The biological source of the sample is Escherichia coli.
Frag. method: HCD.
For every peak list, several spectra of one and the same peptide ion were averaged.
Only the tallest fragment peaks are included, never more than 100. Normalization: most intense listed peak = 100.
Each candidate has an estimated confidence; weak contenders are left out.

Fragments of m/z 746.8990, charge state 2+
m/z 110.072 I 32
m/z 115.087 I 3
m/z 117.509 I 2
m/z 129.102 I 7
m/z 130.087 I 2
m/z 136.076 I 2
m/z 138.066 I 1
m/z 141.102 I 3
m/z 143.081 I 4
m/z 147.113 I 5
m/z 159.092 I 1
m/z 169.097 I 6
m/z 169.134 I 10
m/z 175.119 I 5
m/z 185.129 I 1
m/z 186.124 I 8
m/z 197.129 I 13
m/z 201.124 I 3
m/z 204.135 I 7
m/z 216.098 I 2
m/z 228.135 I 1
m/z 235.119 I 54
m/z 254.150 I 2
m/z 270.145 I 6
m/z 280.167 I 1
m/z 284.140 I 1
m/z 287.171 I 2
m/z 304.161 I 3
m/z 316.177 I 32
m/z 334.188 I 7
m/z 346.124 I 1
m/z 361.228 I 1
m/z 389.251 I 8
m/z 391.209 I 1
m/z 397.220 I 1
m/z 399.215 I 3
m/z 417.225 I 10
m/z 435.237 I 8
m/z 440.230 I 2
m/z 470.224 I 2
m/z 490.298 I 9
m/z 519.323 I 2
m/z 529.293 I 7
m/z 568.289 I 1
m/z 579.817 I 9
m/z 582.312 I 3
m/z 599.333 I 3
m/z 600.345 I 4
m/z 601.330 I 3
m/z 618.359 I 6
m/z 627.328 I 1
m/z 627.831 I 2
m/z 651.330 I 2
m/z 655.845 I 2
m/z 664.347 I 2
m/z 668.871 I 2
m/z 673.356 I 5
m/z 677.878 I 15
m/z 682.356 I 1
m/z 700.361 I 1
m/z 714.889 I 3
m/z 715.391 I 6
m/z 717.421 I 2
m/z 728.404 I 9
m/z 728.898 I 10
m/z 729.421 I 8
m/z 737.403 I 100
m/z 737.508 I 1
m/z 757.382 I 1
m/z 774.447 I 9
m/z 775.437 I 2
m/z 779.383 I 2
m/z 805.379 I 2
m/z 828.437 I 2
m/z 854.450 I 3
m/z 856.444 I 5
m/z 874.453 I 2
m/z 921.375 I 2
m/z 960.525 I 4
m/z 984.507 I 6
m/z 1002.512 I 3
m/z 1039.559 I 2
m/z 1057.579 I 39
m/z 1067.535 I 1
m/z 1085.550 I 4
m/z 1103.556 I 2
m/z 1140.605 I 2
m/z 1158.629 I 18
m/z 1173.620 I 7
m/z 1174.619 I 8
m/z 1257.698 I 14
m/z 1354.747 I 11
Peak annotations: 110.072 = immonium H, 129.102 = y1-H2O, 130.087 = y1-NH3, 147.113 = y1, 159.092 = immonium W, 186.124 = y2-H2O, 204.135 = y2, 235.119 = b2, 316.177 = b3-H2O, 334.188 = b3, 417.225 = b4-H2O, 435.237 = b4, 440.230 = int. PWGV, 568.289 = int. PWGVQ, 601.330 = y5-H2O, 700.361 = b6-H2O, 757.382 = b7-H2O, 775.437 = y7, 856.444 = b8-H2O, 874.453 = b8, 984.507 = b9-H2O, 1002.512 = b9, 1085.550 = b10-H2O, 1103.556 = b10
Peptide call: HPVTPWGVQTK(cm)GK
Estimated probability: 0.99
Other possibilities: none
Chemical formula: C68H105N19O19
Calculated mass: 1491.7834 Da
Bonds covered: 9 of 12
Order taken from the database: H1-P2, P5-W6, G7-V8